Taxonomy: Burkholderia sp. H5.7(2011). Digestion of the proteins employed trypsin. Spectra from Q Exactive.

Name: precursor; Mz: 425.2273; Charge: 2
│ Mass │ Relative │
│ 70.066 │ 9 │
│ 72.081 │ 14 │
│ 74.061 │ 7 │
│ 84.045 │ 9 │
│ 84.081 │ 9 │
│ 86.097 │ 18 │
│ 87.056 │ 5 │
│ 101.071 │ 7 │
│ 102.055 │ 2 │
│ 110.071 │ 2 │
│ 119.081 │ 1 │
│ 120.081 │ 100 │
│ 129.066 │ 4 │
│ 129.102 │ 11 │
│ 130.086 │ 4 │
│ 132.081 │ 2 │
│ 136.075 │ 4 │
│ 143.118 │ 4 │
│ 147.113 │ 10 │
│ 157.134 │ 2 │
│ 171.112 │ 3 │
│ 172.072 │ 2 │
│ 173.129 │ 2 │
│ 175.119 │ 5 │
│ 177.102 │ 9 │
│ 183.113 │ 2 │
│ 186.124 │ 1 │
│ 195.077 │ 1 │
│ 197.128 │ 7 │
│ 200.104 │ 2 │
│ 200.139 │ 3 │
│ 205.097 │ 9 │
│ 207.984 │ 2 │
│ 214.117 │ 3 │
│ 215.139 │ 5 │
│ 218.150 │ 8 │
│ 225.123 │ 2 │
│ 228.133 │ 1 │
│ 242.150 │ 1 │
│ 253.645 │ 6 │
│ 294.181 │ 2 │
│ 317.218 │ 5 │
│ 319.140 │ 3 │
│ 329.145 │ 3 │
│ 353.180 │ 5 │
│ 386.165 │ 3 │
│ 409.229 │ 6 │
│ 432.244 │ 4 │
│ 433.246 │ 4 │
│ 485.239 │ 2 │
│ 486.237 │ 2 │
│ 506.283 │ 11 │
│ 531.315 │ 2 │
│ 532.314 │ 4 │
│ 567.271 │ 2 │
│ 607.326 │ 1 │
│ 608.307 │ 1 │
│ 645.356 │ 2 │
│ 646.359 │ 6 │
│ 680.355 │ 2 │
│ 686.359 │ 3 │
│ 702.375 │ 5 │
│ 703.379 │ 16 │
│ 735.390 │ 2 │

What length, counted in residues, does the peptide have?
A total of 8 residues.

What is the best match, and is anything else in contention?
FGNVDVAK (prob. 99%)

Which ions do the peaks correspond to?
{"120.081": "F immonium", "72.081": "V immonium", "129.102": "y1-18", "147.113": "y1", "177.102": "a2", "205.097": "b2", "84.081": "K-17 immonium", "218.150": "y2", "317.218": "y3", "87.056": "N immonium", "702.375": "y7", "130.086": "y1-17", "432.244": "y4", "143.118": "internal-VA-28", "171.112": "internal-VA", "319.140": "b3", "200.139": "y2-18", "329.145": "internal-NVD", "386.165": "internal-GNVD", "214.117": "internal-NV", "531.315": "y5", "172.072": "internal-GN", "645.356": "y6", "186.124": "internal-NV-28"}
Apparently also in the isolation window: ELQVAGATPPHR [z=3] - y1 175.119, y3 409.229, y4 506.283, y5 607.326, y7 735.390